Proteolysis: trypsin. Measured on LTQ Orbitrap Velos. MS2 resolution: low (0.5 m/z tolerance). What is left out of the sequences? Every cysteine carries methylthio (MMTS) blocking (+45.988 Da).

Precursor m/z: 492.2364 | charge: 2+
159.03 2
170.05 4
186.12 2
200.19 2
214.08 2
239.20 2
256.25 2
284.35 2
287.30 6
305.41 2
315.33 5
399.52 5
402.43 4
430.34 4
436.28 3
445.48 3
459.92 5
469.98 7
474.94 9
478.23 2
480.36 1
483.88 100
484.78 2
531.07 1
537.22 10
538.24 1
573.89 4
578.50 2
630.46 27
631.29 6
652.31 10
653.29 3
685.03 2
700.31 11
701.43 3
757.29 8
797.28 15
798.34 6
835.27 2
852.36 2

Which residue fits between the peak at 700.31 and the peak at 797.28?
Gap: 96.97 | Match: proline (P) | Residue mass: 97.05

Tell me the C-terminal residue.
Lysine, i.e. K.

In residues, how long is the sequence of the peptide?
Residue count: 8.

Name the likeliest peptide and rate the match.
1) WPYTMSAK (confidence 99%)

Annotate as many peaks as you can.
287.30 is y3-H2O, 305.41 is y3, 436.28 is y4, 537.22 is y5, 538.24 is y5 M+1, 700.31 is y6, 701.43 is y6 M+1, 797.28 is y7, 798.34 is y7 M+1

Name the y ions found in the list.
y3, y4, y5, y6 and y7.

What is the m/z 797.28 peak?
The peak at m/z 797.28 is y7: the last 7 residues (PYTMSAK), charge 1+.

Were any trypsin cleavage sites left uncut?
It has none.

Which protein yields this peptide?
Uncharacterized protein (BEMITA_LOCUS3767, A0A9P0A6L4), residues 59 to 66.